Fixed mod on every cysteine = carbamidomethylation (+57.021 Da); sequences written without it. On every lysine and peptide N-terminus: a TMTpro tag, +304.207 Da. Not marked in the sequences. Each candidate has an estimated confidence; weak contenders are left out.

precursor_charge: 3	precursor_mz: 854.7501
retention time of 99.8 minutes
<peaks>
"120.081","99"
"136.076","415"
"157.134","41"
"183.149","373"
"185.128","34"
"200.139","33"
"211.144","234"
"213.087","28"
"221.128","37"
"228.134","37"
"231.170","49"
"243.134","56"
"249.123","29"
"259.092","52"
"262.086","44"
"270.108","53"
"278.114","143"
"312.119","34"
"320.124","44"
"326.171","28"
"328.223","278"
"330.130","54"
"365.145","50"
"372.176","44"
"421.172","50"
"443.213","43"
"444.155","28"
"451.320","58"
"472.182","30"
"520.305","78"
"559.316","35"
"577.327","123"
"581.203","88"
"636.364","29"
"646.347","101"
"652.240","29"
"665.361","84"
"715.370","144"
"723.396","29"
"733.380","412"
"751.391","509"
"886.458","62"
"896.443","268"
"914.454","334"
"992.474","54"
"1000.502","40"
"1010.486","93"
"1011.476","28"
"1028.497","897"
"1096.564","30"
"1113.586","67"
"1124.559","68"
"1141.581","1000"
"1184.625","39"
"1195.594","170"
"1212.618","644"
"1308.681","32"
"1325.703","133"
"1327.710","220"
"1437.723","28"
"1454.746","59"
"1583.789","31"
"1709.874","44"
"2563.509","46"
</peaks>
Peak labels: y_2 at 231.170; y_3 at 328.223; b_3 at 520.305; b_4 at 577.327; b_6 at 751.391; b_7 at 914.454; b_8 at 1028.497; b_9 at 1141.581; b_10 at 1212.618; b_11 at 1325.703; b_12 at 1454.746; b_13 at 1583.789; b_4-18 at 559.316; b_5-18 at 646.347; b_6-18 at 733.380; b_7-18 at 896.443; b_8-18 at 1010.486; b_8-17 at 1011.476; b_9-17 at 1124.559; b_10-17 at 1195.594; b_11-17 at 1308.681; b_12-17 at 1437.723; a_6 at 723.396; a_7 at 886.458; a_8 at 1000.502; a_9 at 1113.586; a_10 at 1184.625; int LA-28 at 157.134; int PI-28 at 183.149; int LA at 185.128; int NL-28 at 200.139; int PI at 211.144; int DP at 213.087; int TF-28 at 221.128; int NL at 228.134; int IE at 243.134; int TF at 249.123; int EE at 259.092; int CT at 262.086; int GDP at 270.108; int YN at 278.114; int EEA-18 at 312.119; int FGD at 320.124; int DPI at 326.171; int EEA at 330.130; int SYN at 365.145; int IEE at 372.176; int TFGD at 421.172; int AIEE at 443.213; immonium F at 120.081; immonium Y at 136.076
Proposed peptide: GGTGSSYNLAIEEACTFGDPIV
Posterior probability: 0.99
Could also be: -
Formula: C105[13C]7H173N25[15N]2O39S
Calculated mass: 2561.2280 Da
Mass error: +0.2 ppm
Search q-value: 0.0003
Measured neutral mass: 2561.228 Da

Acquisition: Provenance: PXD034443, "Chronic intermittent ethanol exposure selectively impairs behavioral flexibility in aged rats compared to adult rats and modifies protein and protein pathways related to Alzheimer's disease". The origin of the sample is Rattus norvegicus. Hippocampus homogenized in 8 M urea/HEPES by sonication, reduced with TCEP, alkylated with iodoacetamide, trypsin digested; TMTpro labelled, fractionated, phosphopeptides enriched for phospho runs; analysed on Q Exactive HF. Sample details: material: hippocampus; time: aged (70 weeks old at start); tmt mix: ethanol gavage and water gavage rats; fraction: 15. Proteolytic enzyme: trypsin. Mass spectrometer: Q Exactive HF.